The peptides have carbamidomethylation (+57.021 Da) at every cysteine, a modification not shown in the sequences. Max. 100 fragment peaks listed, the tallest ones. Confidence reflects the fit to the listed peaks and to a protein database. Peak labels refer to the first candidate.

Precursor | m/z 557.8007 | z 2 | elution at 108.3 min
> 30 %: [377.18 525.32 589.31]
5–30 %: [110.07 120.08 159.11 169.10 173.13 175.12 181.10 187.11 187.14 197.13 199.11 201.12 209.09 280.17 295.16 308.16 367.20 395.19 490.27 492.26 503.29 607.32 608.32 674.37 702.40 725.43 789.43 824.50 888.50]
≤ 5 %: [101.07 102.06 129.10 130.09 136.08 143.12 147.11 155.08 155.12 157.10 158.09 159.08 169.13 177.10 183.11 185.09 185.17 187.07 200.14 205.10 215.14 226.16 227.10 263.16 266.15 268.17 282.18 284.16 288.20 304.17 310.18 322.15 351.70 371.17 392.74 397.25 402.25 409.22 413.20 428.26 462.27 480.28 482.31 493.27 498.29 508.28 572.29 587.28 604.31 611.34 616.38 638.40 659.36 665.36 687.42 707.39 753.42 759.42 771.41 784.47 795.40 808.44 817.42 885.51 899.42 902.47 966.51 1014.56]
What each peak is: 175.12 -> y1 | 322.15 -> y2 | 492.26 -> y4 | 589.31 -> y5 | 295.16 -> y5^2+ | 702.40 -> y6 | 351.70 -> y6^2+ | 789.43 -> y7 | 888.50 -> y8 | 227.10 -> b2 | 413.20 -> b4 | 158.09 -> y1-NH3 | 428.26 -> y4-CH4SO | 525.32 -> y5-CH4SO | 572.29 -> y5-NH3 | 263.16 -> y5-CH4SO^2+ | 638.40 -> y6-CH4SO | 725.43 -> y7-CH4SO | 771.41 -> y7-H2O | 824.50 -> y8-CH4SO | 209.09 -> b2-H2O | 308.16 -> b3-H2O | 395.19 -> b4-H2O | 102.06 -> a1 | 199.11 -> a2 | 266.15 -> internal PVS-H2O | 268.17 -> internal LPG | 284.16 -> internal PVS | 397.25 -> internal PVSL
Sequence: EPVSLPGIM(ox)R
Estimated confidence: 0.99
PTMs: oxidation on M9; Chemical formula: C48H83N13O15S; Monoisotopic mass: 1113.5852 Da; Error: +1.4 ppm; Backbone bonds with an ion: 7 of 9; Protein: LIM domain only protein 7 (LMO7, Q8WWI1); Location: 1497-1506; Species: Homo sapiens; Measured neutral mass: 1113.587 Da

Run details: Species of origin: Homo sapiens. The sample: method: Q Exactive, LC-MS/MS. Digestion was done with trypsin. Peptide fragmentation: HCD.